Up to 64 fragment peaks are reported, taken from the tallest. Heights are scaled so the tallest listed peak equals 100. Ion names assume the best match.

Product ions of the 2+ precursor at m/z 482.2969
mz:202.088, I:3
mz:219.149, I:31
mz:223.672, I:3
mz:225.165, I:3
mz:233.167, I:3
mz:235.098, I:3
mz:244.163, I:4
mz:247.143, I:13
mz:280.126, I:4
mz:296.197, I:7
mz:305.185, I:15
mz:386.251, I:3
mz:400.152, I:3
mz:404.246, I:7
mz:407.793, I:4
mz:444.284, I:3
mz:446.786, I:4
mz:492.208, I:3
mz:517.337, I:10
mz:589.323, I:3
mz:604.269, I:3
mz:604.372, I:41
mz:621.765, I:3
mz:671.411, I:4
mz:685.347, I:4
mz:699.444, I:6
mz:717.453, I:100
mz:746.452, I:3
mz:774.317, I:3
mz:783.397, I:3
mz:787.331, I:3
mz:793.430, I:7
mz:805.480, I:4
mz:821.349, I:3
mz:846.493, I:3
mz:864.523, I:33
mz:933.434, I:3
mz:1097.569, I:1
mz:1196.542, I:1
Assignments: 219.15 is a2 | 247.14 is b2 | 305.19 is y3 | 404.25 is y4 | 517.34 is y5 | 604.37 is y6 | 699.44 is y7-H2O | 717.45 is y7 | 846.49 is y8-H2O | 864.52 is y8
Ranked matches: {"VFLSLVGTK": 0.99}
Mods: none
Formula: C46H78N10O12
Calculated monoisotopic mass: 962.5801 Da
Precursor error: -0.9 ppm
Explained intensity: 73%
Cleavages seen: 6 of 8
Precursor neutral mass: 962.579 Da

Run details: This one is from Oncorhynchus mykiss. Recorded for this sample: material: posterior intestinal mucosa; treatment: mock exposure (sterile tryptic soya broth); time: 3 days post exposure; extract: FASP tryptic digest. Protease for the digest: trypsin. Instrument for these spectra: TripleTOF 5600.